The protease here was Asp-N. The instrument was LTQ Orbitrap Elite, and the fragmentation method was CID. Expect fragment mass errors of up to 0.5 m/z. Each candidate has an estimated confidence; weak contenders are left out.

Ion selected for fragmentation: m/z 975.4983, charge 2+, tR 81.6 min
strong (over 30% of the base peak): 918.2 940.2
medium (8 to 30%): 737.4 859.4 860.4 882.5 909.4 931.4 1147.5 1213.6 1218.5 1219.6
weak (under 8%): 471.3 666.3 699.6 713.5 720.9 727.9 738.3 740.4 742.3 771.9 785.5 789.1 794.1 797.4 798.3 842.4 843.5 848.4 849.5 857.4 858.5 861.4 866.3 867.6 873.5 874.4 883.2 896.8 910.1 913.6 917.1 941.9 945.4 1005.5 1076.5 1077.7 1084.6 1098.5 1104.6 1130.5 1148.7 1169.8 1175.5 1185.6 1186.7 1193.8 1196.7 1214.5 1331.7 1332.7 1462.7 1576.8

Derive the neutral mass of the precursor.
Mass (neutral) 1948.982 Da, computed as (m/z − 1.00728) × 2.

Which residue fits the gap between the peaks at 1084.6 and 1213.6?
Peak-to-peak difference 129.0; matches glutamate (E), residue mass 129.0.

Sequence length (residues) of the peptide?
Peptide length = 17 residues.

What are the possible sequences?
DLKNMIAAAREAREQYA (confident)

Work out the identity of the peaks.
{"y16++": 918.2, "y6": 737.4, "y16-H2O++ or y16-NH3++": 909.4, "y11-NH3": 1218.5, "b11": 1213.6, "y10-NH3": 1147.5, "b16++": 931.4, "y11-NH3 isotope": 1219.6, "y7": 866.3, "b11 isotope": 1214.5, "y9-NH3": 1076.5, "y14++": 797.4, "y12-NH3": 1331.7, "y14-NH3": 1576.8, "y5": 666.3, "y6 isotope": 738.3, "a11": 1185.6, "y7-H2O": 848.4, "y8-NH3": 1005.5, "y13++": 740.4, "b8": 857.4, "y12-NH3 isotope": 1332.7, "b4": 471.3, "b11-NH3": 1196.7, "b10": 1084.6, "y13-NH3": 1462.7}